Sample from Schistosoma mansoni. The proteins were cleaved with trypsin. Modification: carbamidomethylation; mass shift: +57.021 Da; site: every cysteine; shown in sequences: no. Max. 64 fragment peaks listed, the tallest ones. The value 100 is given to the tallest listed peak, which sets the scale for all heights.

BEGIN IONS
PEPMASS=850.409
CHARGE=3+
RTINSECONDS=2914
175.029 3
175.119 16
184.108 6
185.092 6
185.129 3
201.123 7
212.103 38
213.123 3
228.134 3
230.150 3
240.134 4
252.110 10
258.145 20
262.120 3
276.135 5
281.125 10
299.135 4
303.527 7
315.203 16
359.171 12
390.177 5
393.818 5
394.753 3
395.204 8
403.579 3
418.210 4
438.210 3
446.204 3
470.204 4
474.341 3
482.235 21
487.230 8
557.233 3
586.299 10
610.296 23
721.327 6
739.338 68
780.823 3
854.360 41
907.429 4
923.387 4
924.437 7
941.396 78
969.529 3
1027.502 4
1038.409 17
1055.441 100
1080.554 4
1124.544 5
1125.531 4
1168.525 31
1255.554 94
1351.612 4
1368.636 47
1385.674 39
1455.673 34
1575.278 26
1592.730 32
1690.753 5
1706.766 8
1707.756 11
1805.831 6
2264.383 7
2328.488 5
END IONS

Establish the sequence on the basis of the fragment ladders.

From precursor m/z 850.409 and charge 3+, the neutral mass comes to 2548.205 Da.

y fragments, read from the C-terminus, starting with one water and one proton (19.018):
y1 175.119: +156.101 = R
y3 395.204: +220.085 = possibly G + Y (order not shown)
y4 482.235: +87.031 = S
y5 610.296: +128.061 = Q
y6 739.338: +129.042 = E
y7 854.360: +115.022 = D
y8 941.396: +87.036 = S
y9 1055.441: +114.045 = N
y10 1168.525: +113.084 = L/I
y11 1255.554: +87.029 = S
y12 1368.636: +113.082 = L/I
y13 1455.673: +87.037 = S
y14 1592.730: +137.057 = H
y15 1706.766: +114.036 = N
y16 1805.831: +99.065 = V
Whole peptide (MH+) minus the last y ion: 743.38 = an unresolved gap

These steps get as far as <743.38>VNHSLSLNSDEQS<220.085>R, leaving the gaps open. L stands for leucine or isoleucine, which have the same mass.

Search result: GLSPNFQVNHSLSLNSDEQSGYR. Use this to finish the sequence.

GLSPNFQ accounts for the 743.38 gap (calc. 743.360).
GY accounts for the 220.085 gap (calc. 220.085).
The whole peptide comes to 2548.194 Da, against 2548.205 measured.

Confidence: 0.99
Matched peaks:
mz,ion
1055.441,y9
1255.554,y11
941.396,y8
739.338,y6
1368.636,y12
854.360,y7
212.103,PN internal
1455.673,y13
1592.730,y14
1168.525,y10
610.296,y5
482.235,y4
258.145,b3
1038.409,y9-NH3
175.119,y1
359.171,PNF internal
1707.756,y15 13C
586.299,PNFQV internal
281.125,SPN-H2O internal
252.110,NH internal
1706.766,y15
395.204,y3
487.230,PNFQ internal
201.123,LS internal
721.327,y6-H2O
1805.831,y16
185.092,SP internal
184.108,PN-CO internal
390.177,NFQ internal
276.135,FQ internal
1351.612,y12-NH3
923.387,y8-H2O
240.134,b3-H2O
299.135,SPN internal
228.134,QV internal
230.150,a3
446.204,SPNF internal
438.210,VNHS internal
262.120,NF internal